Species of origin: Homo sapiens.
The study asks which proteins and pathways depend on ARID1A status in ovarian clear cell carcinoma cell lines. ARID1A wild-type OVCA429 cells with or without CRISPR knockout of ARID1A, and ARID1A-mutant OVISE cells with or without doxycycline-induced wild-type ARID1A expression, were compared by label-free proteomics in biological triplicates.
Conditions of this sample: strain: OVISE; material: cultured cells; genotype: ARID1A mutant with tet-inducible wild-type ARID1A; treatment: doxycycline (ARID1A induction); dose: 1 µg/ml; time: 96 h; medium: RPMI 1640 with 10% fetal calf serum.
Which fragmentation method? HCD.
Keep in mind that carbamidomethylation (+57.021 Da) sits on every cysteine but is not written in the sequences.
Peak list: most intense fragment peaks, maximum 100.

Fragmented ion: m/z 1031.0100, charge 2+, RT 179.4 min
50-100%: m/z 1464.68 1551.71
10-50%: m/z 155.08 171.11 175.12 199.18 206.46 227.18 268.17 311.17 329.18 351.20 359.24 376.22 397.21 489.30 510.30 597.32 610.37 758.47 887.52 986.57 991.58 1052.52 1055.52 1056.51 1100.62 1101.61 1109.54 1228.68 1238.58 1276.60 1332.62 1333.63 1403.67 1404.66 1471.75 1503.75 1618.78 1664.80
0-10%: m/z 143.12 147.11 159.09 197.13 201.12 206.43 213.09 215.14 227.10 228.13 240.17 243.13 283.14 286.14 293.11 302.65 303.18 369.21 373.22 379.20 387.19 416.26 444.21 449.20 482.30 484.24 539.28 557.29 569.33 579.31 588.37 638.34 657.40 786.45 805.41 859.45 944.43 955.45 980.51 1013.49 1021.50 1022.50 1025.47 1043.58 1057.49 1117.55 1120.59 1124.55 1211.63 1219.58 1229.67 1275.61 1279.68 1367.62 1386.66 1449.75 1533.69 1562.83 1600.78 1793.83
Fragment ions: 1052.52 is y8; 1109.54 is y9 +G; 1238.58 is y10 +E; 1367.62 is y11 +E; 1464.68 is y12 +P; 1551.71 is y13 +S; 1664.80 is y14 +L; 1793.83 is y15 +E; 155.08 is b2 +PG; 268.17 is b3 +L; 397.21 is b4 +E; 510.30 is b5 +L; 597.32 is b6 +S; 1533.69 is y13-H2O; 379.20 is b4-H2O; 579.31 is b6-H2O; 805.41 is b8-H2O; 240.17 is a3; 369.21 is a4; 482.30 is a5; 569.33 is a6
Candidates, best first:
  PGLELSPEEGPPYRPEFF 99%
Modified residues: none
Calculated monoisotopic mass: 2059.9891 Da
Precursor error: +7.9 ppm
Explained intensity: 35%
Backbone bonds with an ion: 9 of 17
Source protein: Epidermal growth factor receptor kinase substrate 8-like protein 1 (EPS8L1, Q8TE68)
Measured neutral mass: 2060.005 Da
Probably co-isolated: LLFSEDQQGGSLEQLLQR [z=2] - 175.12 is y1; 227.18 is b2; 303.18 is y2; 416.26 is y3; 657.40 is y5; 1043.58 is y9; 1404.66 is b13; 1471.75 is y13